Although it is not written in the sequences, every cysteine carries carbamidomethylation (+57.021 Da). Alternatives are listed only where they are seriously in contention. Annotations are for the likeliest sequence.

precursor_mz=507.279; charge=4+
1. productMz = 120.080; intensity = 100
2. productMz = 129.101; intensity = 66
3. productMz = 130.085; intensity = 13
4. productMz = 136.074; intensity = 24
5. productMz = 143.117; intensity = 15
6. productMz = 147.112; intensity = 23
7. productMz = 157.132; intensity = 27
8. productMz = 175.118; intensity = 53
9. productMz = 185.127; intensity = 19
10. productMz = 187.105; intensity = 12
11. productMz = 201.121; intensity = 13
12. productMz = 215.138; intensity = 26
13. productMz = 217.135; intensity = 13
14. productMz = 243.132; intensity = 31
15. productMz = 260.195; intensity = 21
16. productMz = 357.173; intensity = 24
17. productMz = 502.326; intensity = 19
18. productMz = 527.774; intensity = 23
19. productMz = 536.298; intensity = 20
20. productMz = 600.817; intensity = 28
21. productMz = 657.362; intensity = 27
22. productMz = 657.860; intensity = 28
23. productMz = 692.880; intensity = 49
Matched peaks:
* 147.112 = y1 +K
* 260.195 = y2 +I
* 536.298 = y8 2+
* 600.817 = y9 2+ +E
* 657.362 = y10 2+ +L
* 692.880 = y11 2+ +A
* 243.132 = b2 +LE
* 357.173 = b3 +N
* 129.101 = y1-H2O
* 130.085 = y1-NH3
* 215.138 = a2
* 157.132 = int. AL-CO
* 185.127 = int. AL
* 187.105 = int. VS
* 120.080 = immonium F
* 657.860 = y10 2+ isotope
Putative peptide: LENVSVALEFLEREHIK - secure
Modifications: none
Molecular formula: C91H148N24O28
Calculated mass: 2025.0895 Da
Matched intensity: 76%
Cleavages seen: 8 of 16
Measured neutral mass: 2025.087 Da
Order not shown by the fragments: L1-E2, V4-V6, F10-H15

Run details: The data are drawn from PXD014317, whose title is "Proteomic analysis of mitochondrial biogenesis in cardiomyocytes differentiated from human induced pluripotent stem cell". Organisms in this study: Homo sapiens and Mus musculus. Conditions of this sample: material: iPSC-derived cardiomyocytes; time: day 40 of differentiation; extract: mitochondria-enriched protein extract. Peptides were generated by digestion with trypsin. Acquired on Q Exactive.